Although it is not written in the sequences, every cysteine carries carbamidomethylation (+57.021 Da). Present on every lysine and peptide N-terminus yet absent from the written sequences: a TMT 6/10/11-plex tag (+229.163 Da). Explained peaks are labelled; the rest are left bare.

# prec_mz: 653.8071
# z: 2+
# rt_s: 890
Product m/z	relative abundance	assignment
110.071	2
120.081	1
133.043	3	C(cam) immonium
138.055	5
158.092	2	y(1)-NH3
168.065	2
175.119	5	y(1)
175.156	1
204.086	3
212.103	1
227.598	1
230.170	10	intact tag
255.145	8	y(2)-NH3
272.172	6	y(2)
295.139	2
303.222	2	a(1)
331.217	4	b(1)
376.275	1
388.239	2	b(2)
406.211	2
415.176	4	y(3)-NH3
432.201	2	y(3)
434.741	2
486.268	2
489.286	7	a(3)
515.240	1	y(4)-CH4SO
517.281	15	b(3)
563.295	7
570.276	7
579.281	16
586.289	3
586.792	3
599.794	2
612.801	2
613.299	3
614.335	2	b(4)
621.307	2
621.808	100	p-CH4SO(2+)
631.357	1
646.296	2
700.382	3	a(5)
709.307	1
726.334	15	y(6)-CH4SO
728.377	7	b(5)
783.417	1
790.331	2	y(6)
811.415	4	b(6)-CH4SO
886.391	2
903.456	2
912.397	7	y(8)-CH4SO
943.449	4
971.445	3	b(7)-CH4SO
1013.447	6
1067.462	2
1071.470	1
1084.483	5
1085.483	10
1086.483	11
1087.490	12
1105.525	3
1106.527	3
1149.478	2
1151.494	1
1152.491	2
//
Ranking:
1. TGEPNM[Oxidation]CPR [99%]
PTMs: oxidation on M6
Chemical formula: C49[13C]4H88N15[15N]O18S2
Monoisotopic mass: 1305.6008 Da
Error: -0.9 ppm
Backbone bonds with an ion: 8 of 8
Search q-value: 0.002
Species: Mus musculus
Measured neutral mass: 1305.600 Da
Specificity: one end was not made by the enzyme
Residues the ladder does not order: none

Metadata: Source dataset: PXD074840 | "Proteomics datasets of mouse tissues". Organism of origin: Mus musculus. Sample details: strain: C57BL/6N; sex: male and female mixed in TMT set. The proteins underwent trypsin digestion. Note that the data were acquired on Orbitrap Exploris 240 with HCD fragmentation.